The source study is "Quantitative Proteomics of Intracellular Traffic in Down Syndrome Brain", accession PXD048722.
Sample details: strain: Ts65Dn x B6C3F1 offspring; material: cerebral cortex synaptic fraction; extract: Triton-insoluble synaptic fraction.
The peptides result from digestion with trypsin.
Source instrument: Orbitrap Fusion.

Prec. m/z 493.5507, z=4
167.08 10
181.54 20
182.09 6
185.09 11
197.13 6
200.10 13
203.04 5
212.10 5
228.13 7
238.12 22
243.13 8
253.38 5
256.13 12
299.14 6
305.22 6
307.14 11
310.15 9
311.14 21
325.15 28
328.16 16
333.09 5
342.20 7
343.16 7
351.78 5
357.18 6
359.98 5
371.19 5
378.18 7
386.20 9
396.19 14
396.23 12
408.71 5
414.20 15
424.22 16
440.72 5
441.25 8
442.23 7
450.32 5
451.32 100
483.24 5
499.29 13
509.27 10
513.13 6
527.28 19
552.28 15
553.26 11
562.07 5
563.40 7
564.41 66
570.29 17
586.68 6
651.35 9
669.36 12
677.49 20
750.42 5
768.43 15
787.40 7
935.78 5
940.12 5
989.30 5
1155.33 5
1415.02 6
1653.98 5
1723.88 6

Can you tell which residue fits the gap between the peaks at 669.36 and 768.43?
The match is valine (V): gap 99.07, residue mass 99.07.

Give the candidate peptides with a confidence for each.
{"QAQIEVVPSASALIIK(+304.21)": "99%"}

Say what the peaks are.
internal-PS-H2O = 167.08, b2-H2O = 182.09, internal-PS = 185.09, internal-VP = 197.13, b2 = 200.10, internal-PSA-H2O = 238.12, internal-IE = 243.13, internal-PSA = 256.13, tag ion = 305.22, b3-H2O = 310.15, b3-NH3 = 311.14, b3 = 328.16, internal-IEV = 342.20, internal-PSAS = 343.16, internal-QIE = 371.19, internal-PSASA = 414.20, b4-NH3 = 424.22, b4 = 441.25, internal-AQIE = 442.23, y1 = 451.32, internal-PSASAL = 527.28, b5-H2O = 552.28, b5-NH3 = 553.26, y2 = 564.41, b5 = 570.29, b6-H2O = 651.35, b6 = 669.36, y3 = 677.49, b7-H2O = 750.42, b7 = 768.43

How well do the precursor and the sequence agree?
m/z (calc) = 493.5507; error = 0.0 ppm.

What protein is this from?
Large ribosomal subunit protein uL11 (Rpl12, P35979), residues 68 to 83.